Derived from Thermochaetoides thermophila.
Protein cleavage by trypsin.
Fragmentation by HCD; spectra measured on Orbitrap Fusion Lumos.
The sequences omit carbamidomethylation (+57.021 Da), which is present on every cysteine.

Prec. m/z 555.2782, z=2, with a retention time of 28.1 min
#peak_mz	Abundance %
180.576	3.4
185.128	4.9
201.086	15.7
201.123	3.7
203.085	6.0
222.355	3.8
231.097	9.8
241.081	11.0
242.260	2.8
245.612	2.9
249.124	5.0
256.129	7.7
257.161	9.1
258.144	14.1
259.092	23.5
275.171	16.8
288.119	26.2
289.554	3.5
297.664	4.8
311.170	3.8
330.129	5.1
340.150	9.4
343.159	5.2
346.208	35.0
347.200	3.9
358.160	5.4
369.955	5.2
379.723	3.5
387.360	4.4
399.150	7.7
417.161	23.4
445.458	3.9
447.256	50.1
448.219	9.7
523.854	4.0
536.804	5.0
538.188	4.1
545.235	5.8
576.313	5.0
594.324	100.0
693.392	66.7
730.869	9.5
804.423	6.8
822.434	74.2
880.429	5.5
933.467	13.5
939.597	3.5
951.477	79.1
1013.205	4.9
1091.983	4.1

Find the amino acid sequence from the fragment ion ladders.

Neutral mass 1108.542 Da (precursor m/z 555.2782, 2+).

y series, C-terminal end first, starting from the mass of water plus a proton (19.018):
y2 275.171: +256.153 = possibly K + Q
y3 346.208: +71.037 = A
y4 447.256: +101.048 = T
y5 594.324: +147.068 = F
y6 693.392: +99.068 = V
y7 822.434: +129.042 = E
y8 951.477: +129.043 = E
Going from the last y ion to the whole peptide (MH+): 158.07 = possibly A + S, or G + T

b series, read from the N-terminus, beginning at a proton (1.007):
b ion 288.119: +287.112 = possibly T + W
b ion 417.161: +129.042 = E

Partial sequence: (158.07 Da)EEVFTA(256.153 Da).

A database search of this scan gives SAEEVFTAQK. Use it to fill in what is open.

SA weighs 158.069, for the gap of 158.07.
QK weighs 256.154, for the gap of 256.153.
The whole peptide comes to 1108.540 Da, against 1108.542 measured.

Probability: 0.99
Assignments:
  201.09 AE internal
  231.10 EE-CO internal
  241.08 EE-H2O internal
  249.12 FT internal
  257.16 y2-H2O
  258.14 y2-NH3
  259.09 EE internal
  275.17 y2
  288.12 b3
  297.66 y5(2+)
  330.13 AEE internal
  340.15 EEV-H2O internal
  346.21 y3
  347.20 y6(2+)
  358.16 EEV internal
  399.15 b4-H2O
  417.16 b4
  447.26 y4
  448.22 FTAQ internal
  576.31 y5-H2O
  594.32 y5
  693.39 y6
  804.42 y7-H2O
  822.43 y7
  933.47 y8-H2O
  951.48 y8